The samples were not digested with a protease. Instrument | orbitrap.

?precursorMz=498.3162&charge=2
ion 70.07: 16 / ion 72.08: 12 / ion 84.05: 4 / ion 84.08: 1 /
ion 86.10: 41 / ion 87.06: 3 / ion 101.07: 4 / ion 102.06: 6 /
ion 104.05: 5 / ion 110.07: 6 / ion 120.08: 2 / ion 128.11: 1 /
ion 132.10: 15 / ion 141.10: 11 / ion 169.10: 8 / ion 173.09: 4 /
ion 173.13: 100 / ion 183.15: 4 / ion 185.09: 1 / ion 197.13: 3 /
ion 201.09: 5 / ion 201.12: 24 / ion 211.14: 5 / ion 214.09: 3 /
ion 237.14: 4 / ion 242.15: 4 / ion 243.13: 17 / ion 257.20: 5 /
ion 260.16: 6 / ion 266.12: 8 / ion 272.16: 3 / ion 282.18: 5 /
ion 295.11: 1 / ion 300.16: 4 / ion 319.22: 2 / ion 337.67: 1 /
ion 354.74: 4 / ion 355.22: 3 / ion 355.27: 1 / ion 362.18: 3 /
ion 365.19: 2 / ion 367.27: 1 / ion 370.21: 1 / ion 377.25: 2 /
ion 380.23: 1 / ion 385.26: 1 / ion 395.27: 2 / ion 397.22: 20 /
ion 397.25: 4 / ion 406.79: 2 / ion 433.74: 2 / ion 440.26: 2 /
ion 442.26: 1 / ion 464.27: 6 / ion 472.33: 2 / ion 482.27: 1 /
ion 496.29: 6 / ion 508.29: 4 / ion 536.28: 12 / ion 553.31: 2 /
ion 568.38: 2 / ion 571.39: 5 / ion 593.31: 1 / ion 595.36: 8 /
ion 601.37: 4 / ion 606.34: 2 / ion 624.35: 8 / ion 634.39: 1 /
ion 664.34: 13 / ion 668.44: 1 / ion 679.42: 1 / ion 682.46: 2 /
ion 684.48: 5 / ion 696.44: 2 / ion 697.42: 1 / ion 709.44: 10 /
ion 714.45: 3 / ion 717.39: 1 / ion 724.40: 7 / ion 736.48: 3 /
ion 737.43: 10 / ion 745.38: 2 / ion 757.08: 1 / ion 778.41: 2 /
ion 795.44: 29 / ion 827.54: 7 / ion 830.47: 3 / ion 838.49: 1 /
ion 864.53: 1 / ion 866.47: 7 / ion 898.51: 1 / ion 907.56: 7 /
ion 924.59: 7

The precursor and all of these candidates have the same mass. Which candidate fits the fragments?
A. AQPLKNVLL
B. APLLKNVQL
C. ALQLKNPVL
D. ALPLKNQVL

Result: B, APLLKNVQL. Counting the matched b and y ions gives 3 for A, 11 for B, 4 for C and 7 for D.

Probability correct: 99%
Interpreted peaks: 86.10 is immonium L/I; 243.13 is y2-NH3; 70.07 is immonium P; 132.10 is y1; 72.08 is immonium V; 141.10 is a2; 169.10 is b2; 827.54 is y7; 924.59 is y8; 907.56 is y8-NH3; 260.16 is y2; 282.18 is b3; 242.15 is y2-H2O; 101.07 is immonium Q; 84.05 is immonium Q-NH3; 601.37 is y5; 714.45 is y6; 87.06 is immonium N; 736.48 is b7; 395.27 is b4; 377.25 is b4-H2O; 84.08 is immonium K-NH3; 864.53 is b8; 697.42 is y6-NH3; 367.27 is a4; 355.27 is internal LLK
Probably mixed in: SIAEVVHQL, 2+, precursor 498.28. Ions: 201.12 is b2; 272.16 is b3; 397.22 is y3; 496.29 is y4; 595.36 is y5; 724.40 is y6; 795.44 is y7